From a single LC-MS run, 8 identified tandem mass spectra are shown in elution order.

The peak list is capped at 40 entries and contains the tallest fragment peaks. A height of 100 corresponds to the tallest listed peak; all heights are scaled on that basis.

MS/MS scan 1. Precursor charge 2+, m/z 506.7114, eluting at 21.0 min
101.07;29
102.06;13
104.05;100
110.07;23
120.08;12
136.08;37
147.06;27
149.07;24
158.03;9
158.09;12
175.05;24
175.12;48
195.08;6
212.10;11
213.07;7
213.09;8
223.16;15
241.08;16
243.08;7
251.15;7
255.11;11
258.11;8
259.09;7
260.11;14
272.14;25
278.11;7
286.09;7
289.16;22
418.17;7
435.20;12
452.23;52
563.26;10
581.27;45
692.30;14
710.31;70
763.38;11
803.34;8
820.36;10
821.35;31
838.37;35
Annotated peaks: imm(Q) at 101.07, imm(E) at 102.06, imm(M) at 104.05, imm(Y) at 136.08, a1 at 147.06, y1-NH3 at 158.09, b1 at 175.05, y1 at 175.12, int. EE-H2O at 241.08, int. QE at 258.11, int. EE at 259.09, y2-NH3 at 272.14, int. YN at 278.11, b2-NH3 at 286.09, y2 at 289.16, y3-NH3 at 435.20, y3 at 452.23, y4-H2O at 563.26, y4 at 581.27, y5-H2O at 692.30, y5 at 710.31, y6-H2O at 820.36, y6-NH3 at 821.35, y6 at 838.37
Match: [+43.0058]-MQEEYNR
Confidence in the match: 99%
Calculated monoisotopic mass: 1011.4080 Da
Error: +0.2 ppm
Protein: Myeloid cell nuclear differentiation antigen (MNDA, P41218)
Residues: 39-45

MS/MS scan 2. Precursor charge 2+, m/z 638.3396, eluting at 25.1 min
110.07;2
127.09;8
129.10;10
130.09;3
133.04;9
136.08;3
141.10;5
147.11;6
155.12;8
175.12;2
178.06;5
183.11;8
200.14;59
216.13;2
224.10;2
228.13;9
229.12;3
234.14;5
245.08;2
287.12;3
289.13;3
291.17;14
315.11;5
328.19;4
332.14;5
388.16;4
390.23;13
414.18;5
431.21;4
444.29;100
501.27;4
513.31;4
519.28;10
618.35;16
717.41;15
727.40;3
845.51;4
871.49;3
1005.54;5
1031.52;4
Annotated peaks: y1-H2O at 129.10, y1-NH3 at 130.09, imm(C(cam)) at 133.04, y1 at 147.11, y2-H2O at 216.13, y2 at 234.14, y3 at 291.17, int. VVE at 328.19, y4 at 390.23, y5-H2O at 501.27, y5 at 519.28, y6 at 618.35, y7 at 717.41, y8 at 845.51, y9 at 1005.54
Match: [+43.0058]-NIC[+57.0215]KVVEVGSK
Confidence in the match: 98%
Calculated monoisotopic mass: 1274.6653 Da
Error: -0.5 ppm
Protein: Pyruvate kinase PKM (PKM, P14618)
Residues: 163-173

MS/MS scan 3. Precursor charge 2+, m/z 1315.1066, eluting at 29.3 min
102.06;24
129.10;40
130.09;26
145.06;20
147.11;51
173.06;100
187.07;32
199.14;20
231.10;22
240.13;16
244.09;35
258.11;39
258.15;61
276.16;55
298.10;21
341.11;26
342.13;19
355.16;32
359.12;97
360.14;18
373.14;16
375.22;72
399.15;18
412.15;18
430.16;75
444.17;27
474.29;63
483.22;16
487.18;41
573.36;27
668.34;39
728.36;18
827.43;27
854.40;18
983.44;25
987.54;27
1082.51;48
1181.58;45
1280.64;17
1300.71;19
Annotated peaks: imm(E) at 102.06, y1-H2O at 129.10, y1-NH3 at 130.09, a1 at 145.06, y1 at 147.11, b1 at 173.06, int. AD at 187.07, int. VV at 199.14, int. ET at 231.10, b2 at 244.09, int. ADA at 258.11, y2-H2O at 258.15, y2 at 276.16, b3-H2O at 341.11, int. ETE-H2O at 342.13, int. EPGA at 355.16, b3 at 359.12, int. ETE at 360.14, int. DAGE at 373.14, y3 at 375.22, b4-H2O at 412.15, b4 at 430.16, y4 at 474.29, int. PGAEGA at 483.22, b5 at 487.18, y5 at 573.36, y9 at 987.54, y13 at 1300.71
Match: [+43.0058]-EADAGETEEPGAEGAGKGEEVVVVEK
Confidence in the match: 90%
Calculated monoisotopic mass: 2628.2039 Da
Error: -2.0 ppm
Protein: Apolipoprotein B receptor (APOBR, Q0VD83)
Residues: 230-255

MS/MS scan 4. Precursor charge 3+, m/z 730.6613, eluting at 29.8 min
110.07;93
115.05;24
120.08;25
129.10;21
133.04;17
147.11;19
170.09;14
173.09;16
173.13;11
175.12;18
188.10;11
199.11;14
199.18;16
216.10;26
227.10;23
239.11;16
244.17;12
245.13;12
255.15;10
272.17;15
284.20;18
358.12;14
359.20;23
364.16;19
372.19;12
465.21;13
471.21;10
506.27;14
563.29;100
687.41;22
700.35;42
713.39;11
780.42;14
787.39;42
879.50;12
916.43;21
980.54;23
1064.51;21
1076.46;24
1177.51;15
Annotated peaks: imm(H) at 110.07, b1 at 115.05, imm(F) at 120.08, imm(C(cam)) at 133.04, y1 at 175.12, a2 at 188.10, int. TP at 199.11, b2 at 216.10, int. PE at 227.10, int. HT at 239.11, y2-NH3 at 255.15, y2 at 272.17, y3 at 359.20, int. PEH at 364.16, int. TPEH at 465.21, y4 at 506.27, y5 at 563.29, y6 at 700.35, y7 at 787.39, y8 at 916.43, y9 at 1076.46, y10 at 1177.51
Match: [+43.0058]-ATPEHTVSFTC[+57.0215]ESHGFSPR
Confidence in the match: 99%
Calculated monoisotopic mass: 2188.9596 Da
Error: +1.1 ppm
Protein: Signal-regulatory protein beta-1 (SIRPB1, O00241)
Residues: 159-177

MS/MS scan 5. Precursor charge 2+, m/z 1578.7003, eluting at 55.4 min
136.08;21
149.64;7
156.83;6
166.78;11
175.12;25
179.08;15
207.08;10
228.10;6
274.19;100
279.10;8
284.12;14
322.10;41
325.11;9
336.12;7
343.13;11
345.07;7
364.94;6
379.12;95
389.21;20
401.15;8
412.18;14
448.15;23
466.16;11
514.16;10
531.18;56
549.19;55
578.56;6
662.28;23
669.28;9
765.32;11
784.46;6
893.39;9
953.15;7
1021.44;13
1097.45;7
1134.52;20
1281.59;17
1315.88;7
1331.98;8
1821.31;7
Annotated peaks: imm(Y) at 136.08, y1 at 175.12, a1 at 179.08, b1 at 207.08, y2 at 274.19, int. PGE at 284.12, b2 at 322.10, b3 at 379.12, y3 at 389.21, int. PGEQ at 412.18, b4-H2O at 448.15, b4 at 466.16, b5-H2O at 549.19, b6-H2O at 662.28, y6 at 765.32, y7 at 893.39, y8 at 1021.44, y9 at 1134.52, y10 at 1281.59
Match: [+43.0058]-YDGSTIVPGEQGAEYQHFIQQC[+57.0215]TDDVR
Confidence in the match: 90%
Calculated monoisotopic mass: 3155.3891 Da
Error: -1.0 ppm
Protein: Coactosin-like protein (COTL1, Q14019)
Residues: 31-57

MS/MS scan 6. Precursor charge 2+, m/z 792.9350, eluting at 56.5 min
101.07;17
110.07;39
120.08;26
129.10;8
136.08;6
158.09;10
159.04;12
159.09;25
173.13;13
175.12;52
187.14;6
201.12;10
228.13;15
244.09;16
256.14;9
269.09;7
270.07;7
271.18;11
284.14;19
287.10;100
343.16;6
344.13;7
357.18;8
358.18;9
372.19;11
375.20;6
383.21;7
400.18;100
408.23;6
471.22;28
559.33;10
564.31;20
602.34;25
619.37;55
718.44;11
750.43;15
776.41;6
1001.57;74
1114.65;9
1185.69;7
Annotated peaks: imm(Q) at 101.07, imm(H) at 110.07, y1-NH3 at 158.09, b1 at 159.04, imm(W) at 159.09, y1 at 175.12, int. PW-CO at 256.14, b2-H2O at 269.09, b2-NH3 at 270.07, y2-NH3 at 271.18, int. PW at 284.14, b2 at 287.10, a3 at 372.19, int. PWV at 383.21, b3 at 400.18, y3-NH3 at 408.23, b4 at 471.22, y5-NH3 at 602.34, y5 at 619.37, y6 at 718.44, y8 at 1001.57, y9 at 1114.65, y10 at 1185.69
Match: [+43.0058]-DQLALPWVPPHLR
Confidence in the match: 99%
Calculated monoisotopic mass: 1583.8572 Da
Error: -1.1 ppm
Protein: Coiled-coil domain-containing protein 22 (CCDC22, O60826)
Residues: 136-148

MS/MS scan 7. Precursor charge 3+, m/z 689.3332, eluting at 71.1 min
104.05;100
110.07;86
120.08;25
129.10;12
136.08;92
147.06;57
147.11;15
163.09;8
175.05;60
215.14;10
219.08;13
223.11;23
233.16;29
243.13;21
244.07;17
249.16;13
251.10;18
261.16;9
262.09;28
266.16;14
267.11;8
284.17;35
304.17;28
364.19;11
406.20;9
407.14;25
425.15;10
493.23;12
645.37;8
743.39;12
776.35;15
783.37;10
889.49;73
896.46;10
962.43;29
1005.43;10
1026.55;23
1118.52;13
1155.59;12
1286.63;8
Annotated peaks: imm(M) at 104.05, imm(H) at 110.07, imm(F) at 120.08, y1-H2O at 129.10, imm(Y) at 136.08, a1 at 147.06, y1 at 147.11, b1 at 175.05, int. TL at 215.14, int. SY-CO at 223.11, int. LE at 243.13, b2-H2O at 244.07, int. SY at 251.10, b2 at 262.09, y2-H2O at 266.16, int. EH at 267.11, y2 at 284.17, int. SYL at 364.19, int. YLE at 406.20, b3-H2O at 407.14, b3 at 425.15, int. SYLE at 493.23, y5 at 645.37, int. PFFTLH at 743.39, y7 at 889.49, y8 at 1026.55, y9 at 1155.59, y10 at 1286.63
Match: [+43.0058]-MSYLELMEHPFFTLHK
Confidence in the match: 99%
Calculated monoisotopic mass: 2064.9801 Da
Error: -1.1 ppm
Protein: Dual specificity mitogen-activated protein kinase kinase 3 (MAP2K3, P46734)
Residues: 314-329

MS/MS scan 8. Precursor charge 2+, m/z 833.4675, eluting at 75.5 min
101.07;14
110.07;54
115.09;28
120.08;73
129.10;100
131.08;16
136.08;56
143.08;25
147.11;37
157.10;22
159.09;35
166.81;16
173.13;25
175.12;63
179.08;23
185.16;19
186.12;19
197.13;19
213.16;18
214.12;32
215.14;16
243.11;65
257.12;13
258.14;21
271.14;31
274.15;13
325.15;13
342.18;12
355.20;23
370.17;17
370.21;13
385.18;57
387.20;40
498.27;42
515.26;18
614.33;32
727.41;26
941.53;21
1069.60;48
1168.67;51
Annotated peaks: imm(Q) at 101.07, a1 at 115.09, b1 at 143.08, y1 at 175.12, b2 at 257.12, y3-NH3 at 370.17, b3 at 385.18, y3 at 387.20, b4 at 498.27, y4 at 515.26, y5 at 614.33, y6 at 727.41, y8 at 941.53, y9 at 1069.60, y10 at 1168.67
Match: [+43.0058]-VNQLVQTLIVQPDR
Confidence in the match: 99%
Calculated monoisotopic mass: 1664.9210 Da
Error: -0.3 ppm
Protein: Rho GTPase-activating protein 4 (ARHGAP4, P98171)
Residues: 680-693

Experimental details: Origin (species): Homo sapiens. Conditions of this sample: clinical group: histologically normal; time: adult; material: monocytes; extract: basic reversed-phase peptide fractionation; method: basic reversed-phase fractionation, LTQ Orbitrap Velos; fraction: 02. enzyme=trypsin. How were the ions fragmented? By HCD.